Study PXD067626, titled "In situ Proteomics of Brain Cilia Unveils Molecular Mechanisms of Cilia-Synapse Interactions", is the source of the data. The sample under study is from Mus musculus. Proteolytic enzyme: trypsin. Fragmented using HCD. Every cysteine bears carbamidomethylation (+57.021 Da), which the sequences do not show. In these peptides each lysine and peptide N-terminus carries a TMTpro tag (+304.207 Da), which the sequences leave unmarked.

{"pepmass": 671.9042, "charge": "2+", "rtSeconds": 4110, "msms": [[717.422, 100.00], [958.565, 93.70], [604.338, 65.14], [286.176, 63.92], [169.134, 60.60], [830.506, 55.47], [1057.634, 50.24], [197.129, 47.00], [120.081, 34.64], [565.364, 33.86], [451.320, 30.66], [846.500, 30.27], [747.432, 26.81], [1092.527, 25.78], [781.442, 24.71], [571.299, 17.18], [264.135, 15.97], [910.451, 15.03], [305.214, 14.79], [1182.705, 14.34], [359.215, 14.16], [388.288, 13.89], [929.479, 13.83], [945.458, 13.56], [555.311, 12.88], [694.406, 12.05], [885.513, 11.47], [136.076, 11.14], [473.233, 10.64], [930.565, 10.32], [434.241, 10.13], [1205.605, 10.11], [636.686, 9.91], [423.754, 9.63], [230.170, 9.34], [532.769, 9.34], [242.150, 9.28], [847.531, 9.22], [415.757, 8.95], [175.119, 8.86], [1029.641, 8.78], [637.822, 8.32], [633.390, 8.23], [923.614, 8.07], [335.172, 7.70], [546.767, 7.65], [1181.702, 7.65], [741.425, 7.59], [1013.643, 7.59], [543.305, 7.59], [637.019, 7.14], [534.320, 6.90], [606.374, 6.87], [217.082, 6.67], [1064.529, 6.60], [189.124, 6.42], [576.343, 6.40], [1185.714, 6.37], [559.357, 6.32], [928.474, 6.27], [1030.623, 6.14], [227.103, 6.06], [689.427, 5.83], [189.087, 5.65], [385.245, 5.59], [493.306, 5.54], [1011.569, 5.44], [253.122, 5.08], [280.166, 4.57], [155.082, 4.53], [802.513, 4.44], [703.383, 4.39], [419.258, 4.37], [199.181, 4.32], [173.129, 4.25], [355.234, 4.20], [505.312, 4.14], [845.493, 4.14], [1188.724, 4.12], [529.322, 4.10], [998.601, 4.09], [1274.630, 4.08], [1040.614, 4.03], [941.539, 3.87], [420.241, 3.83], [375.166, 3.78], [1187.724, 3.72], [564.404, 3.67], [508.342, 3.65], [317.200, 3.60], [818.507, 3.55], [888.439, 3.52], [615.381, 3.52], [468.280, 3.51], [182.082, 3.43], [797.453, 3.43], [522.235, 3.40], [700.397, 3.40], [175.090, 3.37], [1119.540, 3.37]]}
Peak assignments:
717.422	b4
958.565	b6
604.338	b3
286.176	y3
830.506	b5
1057.634	b7
305.214	intact tag
930.565	a6
1029.641	a7
189.124	y2
576.343	a3
689.427	a4
385.245	y4
802.513	a5
419.258	b1
355.234	internal QLL
1040.614	b7-NH3
941.539	b6-NH3
700.397	b4-NH3
Peptide: NGQLLQVPVA, near certain, 99%
Modifications: only the fixed ones
Formula: C54[13C]7H104N14[15N]2O17
Error: -0.2 ppm
Protein match: Calcium-transporting ATPase (Atp2b3, Q0VF55)
Protein positions: 200-209
Species: Mus musculus
Observed mass: 1341.794 Da
Specificity: one end was not made by the enzyme
Stretches of unproven order: G2-Q3, V9-A10